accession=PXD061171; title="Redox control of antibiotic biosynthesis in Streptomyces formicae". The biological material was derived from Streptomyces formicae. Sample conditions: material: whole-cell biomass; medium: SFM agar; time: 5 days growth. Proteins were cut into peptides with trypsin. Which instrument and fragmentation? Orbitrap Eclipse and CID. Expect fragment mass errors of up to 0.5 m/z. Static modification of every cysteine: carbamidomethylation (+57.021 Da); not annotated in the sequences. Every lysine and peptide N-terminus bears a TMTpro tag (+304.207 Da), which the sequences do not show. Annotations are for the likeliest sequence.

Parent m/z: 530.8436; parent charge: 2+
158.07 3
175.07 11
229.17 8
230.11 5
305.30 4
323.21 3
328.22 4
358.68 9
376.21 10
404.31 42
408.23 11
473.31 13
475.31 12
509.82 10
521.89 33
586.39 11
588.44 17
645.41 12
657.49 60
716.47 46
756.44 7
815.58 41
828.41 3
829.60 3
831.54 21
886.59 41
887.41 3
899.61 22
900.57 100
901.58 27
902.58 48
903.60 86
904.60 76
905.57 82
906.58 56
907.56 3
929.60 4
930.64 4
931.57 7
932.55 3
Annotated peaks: 175.07 (y1+), 473.31 (y5+), 586.39 (y6+), 657.49 (y7+), 404.31 (b1+), 475.31 (b2+), 588.44 (b3+), 645.41 (b4+), 716.47 (b5+), 815.58 (b6+), 886.59 (b7+), 158.07 (y1-NH3+), 229.17 (y2-NH3+), 328.22 (y3-NH3+), 376.21 (a1+), 521.89 (prec-H2O++), 887.41 (b7+ isotope)
What it could be: {"VALGAVAR": "99%"}
Modified residues: only the fixed ones | Chemical formula: C41[13C]7H86N12[15N]2O12 | Mass error: +0.1 ppm | Intensity explained: 38% | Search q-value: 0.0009 | Protein: Chorismate synthase (aroC, A0A291Q388) | Position in protein: 150-157 | Residues the ladder does not order: none